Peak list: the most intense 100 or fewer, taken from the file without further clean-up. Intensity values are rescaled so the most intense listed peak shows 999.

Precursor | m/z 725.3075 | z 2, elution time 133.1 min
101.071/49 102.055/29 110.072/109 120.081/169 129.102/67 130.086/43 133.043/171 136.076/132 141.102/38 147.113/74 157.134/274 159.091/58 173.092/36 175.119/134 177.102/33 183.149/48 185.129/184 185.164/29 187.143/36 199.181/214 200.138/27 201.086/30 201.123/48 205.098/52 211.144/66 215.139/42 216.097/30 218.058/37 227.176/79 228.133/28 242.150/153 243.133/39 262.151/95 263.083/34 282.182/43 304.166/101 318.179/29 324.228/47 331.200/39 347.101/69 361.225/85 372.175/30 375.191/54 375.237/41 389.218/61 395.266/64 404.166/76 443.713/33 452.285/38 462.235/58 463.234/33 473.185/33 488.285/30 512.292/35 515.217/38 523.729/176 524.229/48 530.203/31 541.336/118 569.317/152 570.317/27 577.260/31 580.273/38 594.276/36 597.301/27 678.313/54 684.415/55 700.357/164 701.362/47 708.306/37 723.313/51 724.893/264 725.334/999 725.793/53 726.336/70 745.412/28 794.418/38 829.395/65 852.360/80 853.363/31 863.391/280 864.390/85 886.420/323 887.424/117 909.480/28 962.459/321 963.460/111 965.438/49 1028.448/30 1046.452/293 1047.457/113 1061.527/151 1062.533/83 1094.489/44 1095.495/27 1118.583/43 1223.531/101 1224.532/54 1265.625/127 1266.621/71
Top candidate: C[+39.9949]FIC[+57.0215]GEMGHLSR
Match confidence: more likely than not
Other contenders: none in contention
Peak assignments: y8 = 886.420, y9 = 1046.452, y9(2+) = 523.729, imm C(cam) = 133.043, imm F = 120.081, y6 = 700.357, y5 = 569.317, y1 = 175.119, y8 iso1 = 887.424, y9 iso1 = 1047.457, imm H = 110.072, y2 = 262.151, b3 = 404.166, int C[+57.0215]GE = 347.101, y7 = 829.395, y9(2+) iso1 = 524.229, y6 iso1 = 701.362, y3 = 375.237, y9-NH3(2+) = 515.217, y10(2+) = 580.273, y4 = 512.292, a2 = 263.083, y8(2+) = 443.713, y9-H2O = 1028.448, imm E = 102.055, y5 iso1 = 570.317

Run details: Digestion: trypsin. The mass spectrometer used was Q Exactive, with HCD as the fragmentation method.